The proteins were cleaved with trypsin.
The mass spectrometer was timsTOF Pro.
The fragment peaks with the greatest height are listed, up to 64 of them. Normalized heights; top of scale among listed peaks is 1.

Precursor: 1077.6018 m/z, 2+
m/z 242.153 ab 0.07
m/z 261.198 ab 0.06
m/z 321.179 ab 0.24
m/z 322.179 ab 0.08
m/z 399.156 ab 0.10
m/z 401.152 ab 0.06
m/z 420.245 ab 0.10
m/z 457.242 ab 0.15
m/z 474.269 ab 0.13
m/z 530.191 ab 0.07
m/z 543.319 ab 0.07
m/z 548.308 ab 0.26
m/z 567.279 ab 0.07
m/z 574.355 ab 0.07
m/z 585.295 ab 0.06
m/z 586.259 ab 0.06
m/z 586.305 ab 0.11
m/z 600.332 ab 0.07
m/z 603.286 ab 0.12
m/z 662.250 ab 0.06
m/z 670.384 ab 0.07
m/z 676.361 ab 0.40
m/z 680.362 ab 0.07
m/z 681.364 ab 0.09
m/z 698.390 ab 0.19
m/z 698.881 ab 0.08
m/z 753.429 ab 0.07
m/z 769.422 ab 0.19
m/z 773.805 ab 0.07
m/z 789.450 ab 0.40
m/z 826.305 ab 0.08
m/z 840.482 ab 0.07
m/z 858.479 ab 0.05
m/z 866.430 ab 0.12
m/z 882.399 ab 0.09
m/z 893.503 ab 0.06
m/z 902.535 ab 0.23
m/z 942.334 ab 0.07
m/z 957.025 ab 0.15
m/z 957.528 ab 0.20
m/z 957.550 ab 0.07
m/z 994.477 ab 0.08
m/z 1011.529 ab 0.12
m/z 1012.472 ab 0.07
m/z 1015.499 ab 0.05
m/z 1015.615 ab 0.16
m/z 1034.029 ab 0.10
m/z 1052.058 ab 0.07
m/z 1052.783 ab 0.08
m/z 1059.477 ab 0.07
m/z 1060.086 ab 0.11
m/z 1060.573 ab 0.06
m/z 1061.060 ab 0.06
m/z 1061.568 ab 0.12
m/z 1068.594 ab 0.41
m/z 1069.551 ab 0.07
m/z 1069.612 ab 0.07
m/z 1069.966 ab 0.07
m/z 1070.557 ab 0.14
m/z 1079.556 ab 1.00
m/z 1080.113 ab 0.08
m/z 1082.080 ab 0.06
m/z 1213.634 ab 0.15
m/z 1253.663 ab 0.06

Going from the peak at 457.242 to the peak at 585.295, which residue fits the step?
The two peaks differ by 128.053; this matches glutamine (Q), residue mass 128.059.

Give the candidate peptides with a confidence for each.
- QIQSQLANQQLLLQQVSSK | very strong

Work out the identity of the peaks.
b2 242.153, y3 321.179, y4 420.245, b4 457.242, y5 548.308, b5-H2O 567.279, b5 585.295, y6 676.361, b6-H2O 680.362, b6-NH3 681.364, b6 698.390, b7 769.422, y7 789.450, y15-H2O 2+ 840.482, b8-NH3 866.430, y8 902.535, y17 2+ 957.025, y17 2+ isotope 957.528, b9-NH3 994.477, b9 1011.529, y9 1015.615, prec-H2O 2+ 1068.594

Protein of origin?
Fork-head domain-containing protein (XAT740_LOCUS47683, A0A816AY35, Adineta ricciae), residues 52 to 70.

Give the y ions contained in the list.
y3, y4, y5, y6, y7, y8, y9 and y17.

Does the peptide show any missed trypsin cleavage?
There are none.